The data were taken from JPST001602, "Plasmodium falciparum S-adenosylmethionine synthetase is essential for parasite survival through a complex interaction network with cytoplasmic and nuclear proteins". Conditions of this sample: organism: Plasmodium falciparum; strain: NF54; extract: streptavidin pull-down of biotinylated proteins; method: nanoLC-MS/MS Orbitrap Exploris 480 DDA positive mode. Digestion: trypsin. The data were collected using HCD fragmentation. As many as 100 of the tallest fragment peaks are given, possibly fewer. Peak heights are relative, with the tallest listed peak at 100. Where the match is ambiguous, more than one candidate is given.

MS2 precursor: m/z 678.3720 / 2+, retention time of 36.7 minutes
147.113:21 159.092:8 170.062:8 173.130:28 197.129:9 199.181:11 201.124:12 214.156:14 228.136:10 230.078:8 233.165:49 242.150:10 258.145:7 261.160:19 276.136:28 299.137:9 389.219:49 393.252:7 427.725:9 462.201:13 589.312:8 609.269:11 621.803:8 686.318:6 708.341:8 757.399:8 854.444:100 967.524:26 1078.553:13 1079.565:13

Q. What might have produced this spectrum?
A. IFQLPSNYFVK - 0.99

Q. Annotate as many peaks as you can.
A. 147.113 y1; 214.156 internal QL-CO; 233.165 a2; 242.150 internal QL; 261.160 b2; 276.136 internal FQ; 299.137 internal PSN; 389.219 b3; 393.252 y3; 427.725 y7²⁺; 462.201 internal PSNY; 609.269 internal PSNYF; 708.341 internal PSNYFV; 854.444 y7; 967.524 y8; 1078.553 y9-NH3; 1079.565 y9-NH3 13C

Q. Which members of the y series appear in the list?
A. y1, y3, y7 and y8.